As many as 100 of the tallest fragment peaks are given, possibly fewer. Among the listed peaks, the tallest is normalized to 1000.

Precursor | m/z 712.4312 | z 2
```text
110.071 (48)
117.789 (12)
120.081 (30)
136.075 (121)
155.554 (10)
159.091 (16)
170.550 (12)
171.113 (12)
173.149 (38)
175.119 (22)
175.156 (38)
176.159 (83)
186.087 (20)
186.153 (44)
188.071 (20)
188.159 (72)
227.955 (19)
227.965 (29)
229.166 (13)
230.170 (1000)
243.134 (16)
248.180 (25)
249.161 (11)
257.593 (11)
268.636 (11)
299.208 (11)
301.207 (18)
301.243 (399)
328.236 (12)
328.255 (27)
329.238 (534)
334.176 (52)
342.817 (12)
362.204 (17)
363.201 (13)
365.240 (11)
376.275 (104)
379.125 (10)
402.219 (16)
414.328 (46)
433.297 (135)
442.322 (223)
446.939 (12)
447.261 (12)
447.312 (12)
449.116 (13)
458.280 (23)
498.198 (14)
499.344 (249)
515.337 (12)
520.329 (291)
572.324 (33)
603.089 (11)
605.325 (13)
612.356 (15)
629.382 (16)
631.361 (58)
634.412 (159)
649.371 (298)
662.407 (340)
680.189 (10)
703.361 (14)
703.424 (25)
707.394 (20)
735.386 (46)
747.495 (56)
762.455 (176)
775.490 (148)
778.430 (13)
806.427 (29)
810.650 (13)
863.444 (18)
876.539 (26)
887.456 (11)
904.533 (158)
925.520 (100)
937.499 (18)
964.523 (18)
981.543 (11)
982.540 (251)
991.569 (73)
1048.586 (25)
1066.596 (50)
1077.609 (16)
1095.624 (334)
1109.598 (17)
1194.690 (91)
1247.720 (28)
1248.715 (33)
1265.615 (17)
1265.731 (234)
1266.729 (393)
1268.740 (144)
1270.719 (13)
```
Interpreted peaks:
immonium Y: 136.075
int. LG: 171.113
intact tag: 230.170
int. IE: 243.134
a1: 301.243
b1: 329.238
int. LGY: 334.176
y1: 376.275
a2: 414.328
y2: 433.297
b2: 442.322
int. LGYI: 447.261
b3: 499.344
y3: 520.329
y4-H2O: 631.361
a4: 634.412
y4: 649.371
b4: 662.407
precursor-H2O^2+: 703.424
a5: 747.495
y5: 762.455
b5: 775.490
a6: 876.539
b6: 904.533
y6: 925.520
y7-H2O: 964.523
y7: 982.540
b7: 991.569
b8: 1048.586
y8-H2O: 1077.609
y8: 1095.624
Possible sequences:
1. (tmt)-VLGYIESGK(tmt) [99%]
Mods: a TMT 6/10/11-plex tag on the N-terminus and a TMT 6/10/11-plex tag on K9 | Calculated mass: 1422.8488 Da | Explained intensity: 72% | Precursor neutral mass: 1422.848 Da | Order not fixed by the main ion series: none

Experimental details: Source species: Drosophila melanogaster. Sample details: material: embryos; time: 18-24 h after egg laying; extract: anti-HA immunoprecipitation; mixed conditions: BRWD3-HA IP and Oregon-R control IP, 3 replicates each. The enzyme used for digestion was trypsin. Instrument = Orbitrap Fusion; fragmentation = HCD.